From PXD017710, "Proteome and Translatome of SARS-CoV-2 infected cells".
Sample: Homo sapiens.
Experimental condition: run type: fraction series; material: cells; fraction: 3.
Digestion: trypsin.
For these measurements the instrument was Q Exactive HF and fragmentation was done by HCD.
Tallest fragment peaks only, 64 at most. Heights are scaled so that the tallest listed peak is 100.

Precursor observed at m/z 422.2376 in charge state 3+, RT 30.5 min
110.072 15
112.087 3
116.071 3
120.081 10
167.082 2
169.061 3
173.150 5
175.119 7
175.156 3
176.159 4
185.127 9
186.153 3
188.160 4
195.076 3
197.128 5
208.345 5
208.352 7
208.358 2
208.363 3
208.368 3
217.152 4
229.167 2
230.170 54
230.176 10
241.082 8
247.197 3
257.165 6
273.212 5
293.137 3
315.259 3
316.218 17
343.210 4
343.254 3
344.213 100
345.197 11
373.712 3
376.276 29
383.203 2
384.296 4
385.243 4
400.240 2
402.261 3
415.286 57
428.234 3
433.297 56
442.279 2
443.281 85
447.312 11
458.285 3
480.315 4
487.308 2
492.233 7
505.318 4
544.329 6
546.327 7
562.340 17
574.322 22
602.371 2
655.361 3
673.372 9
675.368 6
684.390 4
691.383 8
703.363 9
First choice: [TMT6plex]-NVMEEGK[TMT6plex]
Assignment confidence: 99%
Runners-up: none found
Calculated mass: 1263.6899 Da
Mass error: +0.9 ppm
Bonds covered: 6 of 6
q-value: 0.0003
Protein: Coatomer subunit beta' (COPB2, P35606)
Position in protein: 834-840
Neutral mass: 1263.691 Da
Peak assignments:
110.072 15 none
112.087 3 none
116.071 3 none
120.081 10 none
167.082 2 none
169.061 3 none
173.150 5 none
175.119 7 none
175.156 3 none
176.159 4 none
185.127 9 none
186.153 3 none
188.160 4 none
195.076 3 none
197.128 5 none
208.345 5 none
208.352 7 none
208.358 2 none
208.363 3 none
208.368 3 none
217.152 4 y2++
229.167 2 none
230.170 54 whole tag
230.176 10 none
241.082 8 none
247.197 3 none
257.165 6 none
273.212 5 none
293.137 3 none
315.259 3 none
316.218 17 a1
343.210 4 none
343.254 3 none
344.213 100 b1
345.197 11 none
373.712 3 none
376.276 29 y1
383.203 2 none
384.296 4 none
385.243 4 none
400.240 2 none
402.261 3 none
415.286 57 a2
428.234 3 none
433.297 56 y2
442.279 2 none
443.281 85 b2
447.312 11 none
458.285 3 none
480.315 4 none
487.308 2 none
492.233 7 none
505.318 4 none
544.329 6 y3-H2O
546.327 7 a3
562.340 17 y3
574.322 22 b3
602.371 2 none
655.361 3 none
673.372 9 y4-H2O
675.368 6 a4
684.390 4 none
691.383 8 y4
703.363 9 b4